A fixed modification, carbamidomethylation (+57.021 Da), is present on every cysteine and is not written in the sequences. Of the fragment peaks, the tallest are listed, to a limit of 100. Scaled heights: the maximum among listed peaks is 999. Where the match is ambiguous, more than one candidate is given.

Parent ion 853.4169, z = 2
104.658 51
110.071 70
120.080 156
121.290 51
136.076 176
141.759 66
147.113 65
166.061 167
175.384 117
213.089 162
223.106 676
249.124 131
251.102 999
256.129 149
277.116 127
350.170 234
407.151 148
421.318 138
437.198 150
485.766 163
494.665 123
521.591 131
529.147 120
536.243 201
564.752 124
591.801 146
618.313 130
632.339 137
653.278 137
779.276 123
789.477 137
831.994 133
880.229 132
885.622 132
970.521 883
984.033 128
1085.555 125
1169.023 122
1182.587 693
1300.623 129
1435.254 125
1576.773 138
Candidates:
- SYVSSPDPQLEENLK: 99%
Modifications: none; Calculated monoisotopic mass: 1704.8206 Da; Explained intensity: 52%; Bond coverage: 7 of 14; Measured neutral mass: 1704.819 Da; Order not fixed by the main ion series: S1-Y2, P8-L14
Peak labels: 251.102 (b2) | 970.521 (y8) | 1182.587 (y10) | 223.106 (a2) | 350.170 (b3) | 136.076 (Imm-Y) | 485.766 (y8^2) | 437.198 (b4) | 591.801 (y10^2) | 1085.555 (y9) | 147.113 (y1)

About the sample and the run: The sample: run type: standard. Fragmentation technique: HCD. The sample consists of synthetic peptides.